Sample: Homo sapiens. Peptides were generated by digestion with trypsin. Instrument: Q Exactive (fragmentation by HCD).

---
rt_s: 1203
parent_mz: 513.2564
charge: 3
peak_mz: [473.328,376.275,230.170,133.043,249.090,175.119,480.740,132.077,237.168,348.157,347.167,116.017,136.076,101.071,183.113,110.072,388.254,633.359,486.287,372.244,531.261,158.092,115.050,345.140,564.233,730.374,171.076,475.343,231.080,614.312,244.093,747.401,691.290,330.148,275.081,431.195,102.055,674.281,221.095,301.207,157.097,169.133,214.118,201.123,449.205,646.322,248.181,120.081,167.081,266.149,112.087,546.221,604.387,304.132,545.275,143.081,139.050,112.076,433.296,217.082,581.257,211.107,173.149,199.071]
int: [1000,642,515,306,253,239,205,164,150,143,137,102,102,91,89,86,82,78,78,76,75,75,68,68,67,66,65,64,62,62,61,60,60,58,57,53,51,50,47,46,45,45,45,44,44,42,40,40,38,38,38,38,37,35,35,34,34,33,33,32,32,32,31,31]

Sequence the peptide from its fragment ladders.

The precursor at m/z 513.2564, charge 3+, has a neutral mass of 1536.747 Da.

In the y series, reading runs from the C-terminus and begins at water plus a proton (19.018):
y1 376.275: +357.257 = K(+229.16)
y2 473.328: +97.053 = P
y3 633.359: +160.031 = C(+57.02)
y4 747.401: +114.042 = N
Gap from the last y ion to MH+: 790.35 = residues left unassigned

b ions: N-terminus first, starting mass one proton (1.007):
b2 249.090: +248.083 = maybe M(+15.99) + T; order not shown
b3 348.157: +99.067 = V
b4 449.205: +101.048 = T
b5 564.233: +115.028 = D

From b 564.233, y 747.401 and the neutral mass: 227.13 = maybe A + R, or L/I + N, or Q + V; order not shown

Partial sequence: <248.083>VTD<227.13>NC[Carbamidomethyl]PK[TMT6plex].

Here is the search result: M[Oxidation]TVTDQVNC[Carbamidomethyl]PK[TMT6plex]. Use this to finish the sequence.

248.083: M[Oxidation]T, 248.083 by calculation
227.13: QV, 227.127 by calculation
The peptide's calculated mass is 1536.748 Da.

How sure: firm
Ion assignments:
101.07 imm. Q
133.04 imm. C(cam)
183.11 internal-TV-H2O
199.07 internal-TD-H2O
201.12 internal-TV
214.12 internal-VN
217.08 internal-TD
221.10 a2
230.17 tag ion
231.08 b2-H2O
237.17 y2 2+
244.09 internal-DQ
249.09 b2
275.08 internal-NC[Carbamidomethyl]
330.15 b3-H2O
345.14 internal-TDQ
348.16 b3
376.28 y1
431.20 b4-H2O
449.21 b4
473.33 y2
545.28 y7 2+
546.22 b5-H2O
564.23 b5
633.36 y3
674.28 b6-H2O
730.37 y4-NH3
747.40 y4